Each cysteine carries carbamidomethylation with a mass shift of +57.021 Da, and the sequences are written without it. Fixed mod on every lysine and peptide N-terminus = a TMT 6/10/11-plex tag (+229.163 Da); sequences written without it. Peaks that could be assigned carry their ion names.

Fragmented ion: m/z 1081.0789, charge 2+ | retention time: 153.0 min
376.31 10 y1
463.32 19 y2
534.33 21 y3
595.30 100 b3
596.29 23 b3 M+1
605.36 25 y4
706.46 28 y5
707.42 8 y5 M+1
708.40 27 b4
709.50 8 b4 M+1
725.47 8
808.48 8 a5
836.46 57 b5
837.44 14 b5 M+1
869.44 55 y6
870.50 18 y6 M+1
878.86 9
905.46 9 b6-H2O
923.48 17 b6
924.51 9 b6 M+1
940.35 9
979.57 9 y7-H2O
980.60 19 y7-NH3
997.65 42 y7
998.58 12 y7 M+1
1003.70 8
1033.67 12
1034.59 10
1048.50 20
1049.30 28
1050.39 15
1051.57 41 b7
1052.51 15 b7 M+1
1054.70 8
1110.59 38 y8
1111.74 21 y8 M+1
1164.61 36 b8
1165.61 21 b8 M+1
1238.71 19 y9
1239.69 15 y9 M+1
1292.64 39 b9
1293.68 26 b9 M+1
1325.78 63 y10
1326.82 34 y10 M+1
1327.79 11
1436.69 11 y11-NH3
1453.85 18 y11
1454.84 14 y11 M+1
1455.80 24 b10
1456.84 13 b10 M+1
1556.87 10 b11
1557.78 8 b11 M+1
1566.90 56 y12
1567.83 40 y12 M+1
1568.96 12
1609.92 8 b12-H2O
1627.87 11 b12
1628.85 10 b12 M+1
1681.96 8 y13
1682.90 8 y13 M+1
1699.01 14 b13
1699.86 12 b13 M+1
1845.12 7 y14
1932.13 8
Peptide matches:
1) SYDLQSQLQYTAASK 99%
PTMs: only the fixed ones | Chemical formula: C90[13C]8H155N21[15N]2O31 | Theoretical neutral mass: 2160.1468 Da | Precursor error: -1.7 ppm | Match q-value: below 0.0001 | Taxon: Mus musculus | Observed mass: 2160.143 Da

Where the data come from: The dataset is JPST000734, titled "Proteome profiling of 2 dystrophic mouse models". In terms of species, the sample is from Mus musculus. Sample details: strain: C57BL/6 background; material: tibialis anterior muscle; health: mixed: healthy and Duchenne muscular dystrophy models; time: 16 weeks of age; multiplexed genotypes: wild type, mdx, mdx52 (3 mice each). Enzyme used for proteolysis: trypsin. Data were collected with CID fragmentation on Q Exactive. Fragment masses are of low resolution, good to about 0.5 m/z.